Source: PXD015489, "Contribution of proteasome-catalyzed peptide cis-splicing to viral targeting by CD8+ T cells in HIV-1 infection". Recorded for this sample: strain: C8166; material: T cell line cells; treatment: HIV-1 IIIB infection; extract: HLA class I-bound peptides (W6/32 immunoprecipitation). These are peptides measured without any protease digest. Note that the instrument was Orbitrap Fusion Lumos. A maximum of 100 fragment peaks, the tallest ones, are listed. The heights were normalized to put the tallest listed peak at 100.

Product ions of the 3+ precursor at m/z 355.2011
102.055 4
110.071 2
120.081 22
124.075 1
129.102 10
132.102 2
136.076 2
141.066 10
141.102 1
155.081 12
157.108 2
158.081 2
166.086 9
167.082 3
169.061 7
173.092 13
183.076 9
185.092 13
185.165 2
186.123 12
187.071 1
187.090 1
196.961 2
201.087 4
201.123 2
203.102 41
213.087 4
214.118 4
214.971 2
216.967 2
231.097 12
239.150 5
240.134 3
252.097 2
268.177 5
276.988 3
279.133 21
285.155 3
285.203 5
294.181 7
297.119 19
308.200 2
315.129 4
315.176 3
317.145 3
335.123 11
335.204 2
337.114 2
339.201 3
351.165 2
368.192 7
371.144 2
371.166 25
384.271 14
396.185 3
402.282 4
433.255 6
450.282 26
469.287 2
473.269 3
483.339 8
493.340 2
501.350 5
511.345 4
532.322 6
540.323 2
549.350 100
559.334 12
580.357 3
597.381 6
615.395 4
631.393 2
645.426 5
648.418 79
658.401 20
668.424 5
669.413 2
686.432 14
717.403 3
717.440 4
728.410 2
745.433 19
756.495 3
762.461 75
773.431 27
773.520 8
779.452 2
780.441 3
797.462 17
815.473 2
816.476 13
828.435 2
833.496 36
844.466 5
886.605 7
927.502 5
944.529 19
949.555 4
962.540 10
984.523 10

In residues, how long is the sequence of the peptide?
9 residues.

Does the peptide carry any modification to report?
No, nothing to report.

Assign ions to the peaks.
166.086 -> y1; 294.181 -> y2; 450.282 -> y3; 549.350 -> y4; 648.418 -> y5; 762.461 -> y6; 833.496 -> y7; 962.540 -> y8; 231.097 -> b2; 433.255 -> y3-NH3; 532.322 -> y4-NH3; 631.393 -> y5-NH3; 745.433 -> y6-NH3; 816.476 -> y7-NH3; 944.529 -> y8-H2O; 213.087 -> b2-H2O; 203.102 -> a2; 173.092 -> EA-CO internal; 183.076 -> EA-H2O internal; 186.123 -> NV-CO internal; 201.087 -> EA internal; 214.118 -> NV internal; 285.155 -> ANV internal; 285.203 -> RK internal; 297.119 -> EAN-H2O internal; 315.129 -> EAN internal; 384.271 -> VRK internal; 469.287 -> NVVR internal; 483.339 -> VVRK internal; 102.055 -> Imm-E; 120.081 -> Imm-F

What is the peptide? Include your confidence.
#1 TEANVVRKF [confident]

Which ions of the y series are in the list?
y1, y2, y3, y4, y5, y6, y7 and y8.

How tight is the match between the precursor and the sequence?
The calculated m/z is 355.2013, so the error is -0.7 ppm.

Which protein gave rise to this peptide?
Sulfhydryl oxidase 1 (QSOX1, O00391), residues 221 to 229.

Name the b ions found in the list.
b2.